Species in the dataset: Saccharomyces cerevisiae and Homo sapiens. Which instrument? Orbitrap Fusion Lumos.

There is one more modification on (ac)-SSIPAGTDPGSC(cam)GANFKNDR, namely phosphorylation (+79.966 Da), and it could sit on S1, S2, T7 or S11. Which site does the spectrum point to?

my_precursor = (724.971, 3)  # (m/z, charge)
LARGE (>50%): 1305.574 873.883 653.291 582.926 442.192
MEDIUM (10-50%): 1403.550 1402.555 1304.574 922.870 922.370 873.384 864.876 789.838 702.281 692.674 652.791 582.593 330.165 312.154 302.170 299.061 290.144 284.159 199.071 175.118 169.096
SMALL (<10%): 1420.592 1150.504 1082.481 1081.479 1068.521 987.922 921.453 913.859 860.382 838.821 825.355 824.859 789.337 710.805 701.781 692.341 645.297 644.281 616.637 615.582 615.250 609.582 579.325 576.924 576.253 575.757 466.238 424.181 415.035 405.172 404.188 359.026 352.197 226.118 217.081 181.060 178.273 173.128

Fits S11, not T7: y(12)++ at 701.781 and y(12) at 1402.555. The assignment to S11 agrees with b(3) at 330.165, y(17)++ at 922.370 and y(12) at 1402.555, while the assignment to S2 does not. With the modification on S11 there is a fit to b(3) at 330.165, y(17)++ at 922.370 and y(12) at 1402.555; with it on S1 there is not. S11 is the site: (ac)-SSIPAGTDPGS(ph)C(cam)GANFKNDR.

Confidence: high
Marked peaks:
* 169.10 = internal PA
* 175.12 = y(1)
* 199.07 = b(2)-H2O
* 217.08 = b(2)
* 226.12 = internal PAG
* 290.14 = y(2)
* 302.17 = a(3)
* 312.15 = b(3)-H2O
* 330.17 = b(3)
* 404.19 = y(3)
* 442.19 = internal PAGTD
* 575.76 = y(10)-H3PO4++
* 576.25 = y(10)-H3PO4++ isotope
* 615.25 = y(17)+++
* 615.58 = y(17)+++ isotope
* 652.79 = y(12)-H3PO4++
* 653.29 = y(12)-H3PO4++ isotope
* 701.78 = y(12)++
* 789.34 = y(15)-H3PO4++
* 789.84 = y(15)-H3PO4++ isotope
* 824.86 = y(16)-H3PO4++
* 873.38 = y(17)-H3PO4++
* 913.86 = y(17)-NH3++
* 921.45 = y(8)
* 922.37 = y(17)++
* 1081.48 = y(9)
* 1150.50 = y(10)-H3PO4
* 1304.57 = y(12)-H3PO4
* 1402.56 = y(12)
* 1403.55 = y(12) isotope